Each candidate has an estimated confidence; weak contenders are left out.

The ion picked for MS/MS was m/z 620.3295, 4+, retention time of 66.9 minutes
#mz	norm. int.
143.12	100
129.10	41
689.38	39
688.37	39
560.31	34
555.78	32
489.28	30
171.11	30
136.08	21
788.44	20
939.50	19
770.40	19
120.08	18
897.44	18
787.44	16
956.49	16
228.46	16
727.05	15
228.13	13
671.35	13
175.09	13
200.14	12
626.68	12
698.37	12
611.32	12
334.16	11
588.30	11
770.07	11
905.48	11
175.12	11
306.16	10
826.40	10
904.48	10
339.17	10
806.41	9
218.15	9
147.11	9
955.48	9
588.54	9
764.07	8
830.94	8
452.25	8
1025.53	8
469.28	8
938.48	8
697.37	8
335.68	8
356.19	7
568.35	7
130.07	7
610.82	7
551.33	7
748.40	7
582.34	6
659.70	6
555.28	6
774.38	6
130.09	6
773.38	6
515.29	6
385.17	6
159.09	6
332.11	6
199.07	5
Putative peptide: GLESDVAELRAQLAKAEDGHAVAK - high
Modifications: none
Elemental formula: C105H176N32O37
Calculated monoisotopic mass: 2477.2874 Da
Mass error: +0.6 ppm
Share of listed intensity explained: 38%
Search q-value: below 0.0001
Source protein: Lamin-B2 (LMNB2, Q03252)
Order not fixed by the main ion series: G1-L2, S4-D5, A7-A14, G19-V22
Marked peaks:
ion	m/z
y1-H2O	129.10
y1-NH3	130.09
a2	143.12
y1	147.11
b2	171.11
y2-H2O	200.14
y2	218.15
int ESD	332.11
y6	582.34
y18 3+	626.68
y19 3+	659.70
y7	697.37
y21 3+	727.05
y22 3+	770.07
y22 3+ M+1	770.40
y8	826.40
y9	897.44
y18 2+	939.50
y10	1025.53

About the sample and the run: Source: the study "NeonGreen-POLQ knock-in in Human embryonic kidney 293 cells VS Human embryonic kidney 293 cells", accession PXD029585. Species: Homo sapiens. Sample conditions: strain: HEK-293T; material: nuclear extract; extract: mNeonGreen-Trap immunoprecipitation. Peptides were produced with trypsin as the protease. The measurements used Orbitrap Exploris 480 as the mass spectrometer and HCD for fragmentation.